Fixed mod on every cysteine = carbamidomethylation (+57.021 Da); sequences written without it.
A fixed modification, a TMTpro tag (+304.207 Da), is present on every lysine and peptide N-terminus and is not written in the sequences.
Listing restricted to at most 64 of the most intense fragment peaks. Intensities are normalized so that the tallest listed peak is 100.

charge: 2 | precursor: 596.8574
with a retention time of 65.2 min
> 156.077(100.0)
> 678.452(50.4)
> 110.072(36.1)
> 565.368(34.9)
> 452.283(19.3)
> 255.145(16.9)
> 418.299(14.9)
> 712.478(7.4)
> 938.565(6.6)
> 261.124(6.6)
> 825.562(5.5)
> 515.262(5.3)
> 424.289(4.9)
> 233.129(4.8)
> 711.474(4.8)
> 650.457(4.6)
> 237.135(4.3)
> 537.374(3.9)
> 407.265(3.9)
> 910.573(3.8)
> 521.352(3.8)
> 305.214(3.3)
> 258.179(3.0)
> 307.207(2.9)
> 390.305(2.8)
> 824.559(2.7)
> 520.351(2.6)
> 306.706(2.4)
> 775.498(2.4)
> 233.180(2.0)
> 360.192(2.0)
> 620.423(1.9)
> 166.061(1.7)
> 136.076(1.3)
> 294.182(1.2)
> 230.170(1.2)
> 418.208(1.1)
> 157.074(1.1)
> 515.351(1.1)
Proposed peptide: FLLPYVH
Est. probability: 99%
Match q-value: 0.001 | Protein: Protein prenyltransferase alpha subunit repeat-containing protein 1 (PTAR1, Q7Z6K3) | Organism: Homo sapiens | Specificity: one end was not made by the enzyme | Order not fixed by the main ion series: none
Ions assigned: 110.07 = imm. H, 136.08 = imm. Y, 156.08 = y1, 233.13 = int. PY-CO, 237.14 = y2-H2O, 255.15 = y2, 261.12 = int. PY, 305.21 = whole tag, 360.19 = int. PYV, 418.21 = y3, 424.29 = a1, 452.28 = b1, 515.26 = y4, 537.37 = a2, 565.37 = b2, 650.46 = a3, 678.45 = b3, 775.50 = b4, 910.57 = a5, 938.57 = b5

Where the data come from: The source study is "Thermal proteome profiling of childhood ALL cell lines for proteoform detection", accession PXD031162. This one is from Homo sapiens. Experimental condition: material: cells; health: childhood B cell precursor acute lymphoblastic leukemia; extract: soluble protein after heat treatment; fraction: 55. enzyme=trypsin. The measurements used Q Exactive HF as the mass spectrometer and HCD for fragmentation.